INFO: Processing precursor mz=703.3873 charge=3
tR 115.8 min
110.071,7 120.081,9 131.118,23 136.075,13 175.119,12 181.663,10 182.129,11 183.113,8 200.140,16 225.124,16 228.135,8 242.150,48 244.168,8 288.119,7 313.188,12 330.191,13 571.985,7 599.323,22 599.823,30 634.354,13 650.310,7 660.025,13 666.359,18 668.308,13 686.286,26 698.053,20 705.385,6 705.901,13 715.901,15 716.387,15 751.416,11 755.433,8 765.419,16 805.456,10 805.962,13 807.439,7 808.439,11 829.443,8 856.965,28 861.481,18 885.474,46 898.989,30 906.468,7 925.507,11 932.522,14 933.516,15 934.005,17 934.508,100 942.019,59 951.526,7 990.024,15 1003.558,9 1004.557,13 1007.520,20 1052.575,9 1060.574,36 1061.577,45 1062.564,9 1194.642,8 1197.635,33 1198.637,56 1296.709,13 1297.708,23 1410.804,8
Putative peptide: LQAGETVLVHGAAGGIGTSTLR
Certainty: very high, 99%
Alternatives: nothing close
Chemical formula: C90H154N28O30; Monoisotopic mass: 2107.1386 Da; Precursor mass error: +0.7 ppm; Bonds covered: 11 of 21; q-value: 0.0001; Protein: Probable NADPH quinone oxidoreductase FadB4 (NADPH:quinone reductase) (Zeta-crystallin) (fadB4, P95185); Species: Mycobacterium tuberculosis; Neutral mass: 2107.140 Da; Order taken from the database: L1-Q2, G4-E5, T6-L8, G14-I16, G17-L21
What each peak is:
  175.119 y1 +R
  634.354 y6
  861.481 y9 +GGI
  932.522 y10 +A
  1003.558 y11 +A
  1060.574 y12 +G
  1197.635 y13 +H
  599.323 y13++
  1296.709 y14 +V
  805.456 y17++ +TVL
  934.005 y20++ +AGE
  242.150 b2 +LQ
  313.188 b3 +A
  225.124 b2-NH3
  228.135 GGI internal
  288.119 GET internal
  110.071 immonium H
  599.823 y13++ 13C
  805.962 y17++ 13C
  1061.577 y12 13C

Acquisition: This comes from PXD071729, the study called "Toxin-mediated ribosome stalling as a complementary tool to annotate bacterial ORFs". Species of origin: Mycobacterium tuberculosis H37Rv. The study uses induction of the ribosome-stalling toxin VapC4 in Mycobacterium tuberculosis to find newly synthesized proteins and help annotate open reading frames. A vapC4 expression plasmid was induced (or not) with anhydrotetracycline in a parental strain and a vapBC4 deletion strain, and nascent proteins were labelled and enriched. The peptides result from digestion with trypsin. The instrument was Orbitrap Eclipse.